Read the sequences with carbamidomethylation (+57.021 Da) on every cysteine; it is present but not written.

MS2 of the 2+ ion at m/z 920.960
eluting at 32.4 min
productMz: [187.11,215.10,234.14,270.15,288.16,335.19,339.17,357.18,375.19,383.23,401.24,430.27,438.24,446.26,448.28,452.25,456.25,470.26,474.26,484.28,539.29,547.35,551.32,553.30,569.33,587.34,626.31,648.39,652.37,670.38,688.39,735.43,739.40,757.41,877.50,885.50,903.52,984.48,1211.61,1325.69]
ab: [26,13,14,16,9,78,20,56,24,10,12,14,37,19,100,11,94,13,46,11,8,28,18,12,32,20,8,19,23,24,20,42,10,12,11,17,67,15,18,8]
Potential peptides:
#1 DVSSQININEGNLYFK, toss-up
Precursor neutral mass: 1839.905 Da
Fragment annotation: 187.11 a2, 215.10 b2, 553.30 y4-NH3, 984.48 y8, 1211.61 y10

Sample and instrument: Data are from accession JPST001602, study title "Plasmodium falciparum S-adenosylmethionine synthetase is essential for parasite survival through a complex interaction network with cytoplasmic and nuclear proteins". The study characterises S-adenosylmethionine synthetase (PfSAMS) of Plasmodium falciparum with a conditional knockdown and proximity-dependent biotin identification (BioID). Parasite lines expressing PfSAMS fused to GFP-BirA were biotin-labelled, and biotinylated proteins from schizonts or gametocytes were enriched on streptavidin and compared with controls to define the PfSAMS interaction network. Recorded for this sample: organism: Plasmodium falciparum; strain: NF54; extract: streptavidin pull-down of biotinylated proteins; method: nanoLC-MS/MS Orbitrap Exploris 480 DDA positive mode. Peptides were generated by digestion with trypsin. Fragmentation used: HCD.